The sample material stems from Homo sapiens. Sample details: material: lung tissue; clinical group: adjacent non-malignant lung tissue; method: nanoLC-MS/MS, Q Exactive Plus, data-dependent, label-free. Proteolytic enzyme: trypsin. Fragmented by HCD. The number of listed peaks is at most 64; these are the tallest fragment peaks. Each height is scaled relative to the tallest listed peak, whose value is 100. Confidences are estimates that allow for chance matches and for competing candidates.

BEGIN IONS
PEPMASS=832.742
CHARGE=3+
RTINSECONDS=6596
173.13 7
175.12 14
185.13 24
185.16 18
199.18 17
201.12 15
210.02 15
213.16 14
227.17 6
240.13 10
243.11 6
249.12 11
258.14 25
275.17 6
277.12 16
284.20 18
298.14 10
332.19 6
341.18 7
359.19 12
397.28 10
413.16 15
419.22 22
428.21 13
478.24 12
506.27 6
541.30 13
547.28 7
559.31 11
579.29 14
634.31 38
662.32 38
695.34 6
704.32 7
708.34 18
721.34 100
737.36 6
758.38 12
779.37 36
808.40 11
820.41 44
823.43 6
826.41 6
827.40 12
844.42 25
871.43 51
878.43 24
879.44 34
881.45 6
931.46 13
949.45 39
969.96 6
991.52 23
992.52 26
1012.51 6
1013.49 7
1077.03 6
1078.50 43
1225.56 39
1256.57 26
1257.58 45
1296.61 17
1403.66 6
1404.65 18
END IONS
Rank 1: SAVTSLLDGLNQAFEEVSSQSGGAK isolated at M+1
Assignment confidence: tentative
Lower-ranked matches: SAVTSLLDGLN[Deamidated]QAFEEVSSQSGGAK (speculative); SAVTSLLDGLNQ[Deamidated]AFEEVSSQSGGAK (speculative)
From protein: Nesprin-1 (SYNE1, Q8NF91)
Identified fragments, taking the likeliest candidate: {"int LL-CO": 199.18, "y2-NH3": 201.12, "int LL": 227.17, "b3-H2O": 240.13, "int NQ": 243.11, "int FE-CO": 249.12, "b3": 258.14, "y3": 275.17, "int FE": 277.12, "y4": 332.19, "b4-H2O": 341.18, "b4": 359.19, "y5": 419.22, "b5-H2O": 428.21, "b6-H2O": 541.30, "y6": 547.28, "b6": 559.31, "y7": 634.31, "y8-NH3": 704.32, "y8": 721.34, "y9": 820.41, "y10": 949.45, "y11": 1078.50, "y12": 1225.56, "y13": 1296.61}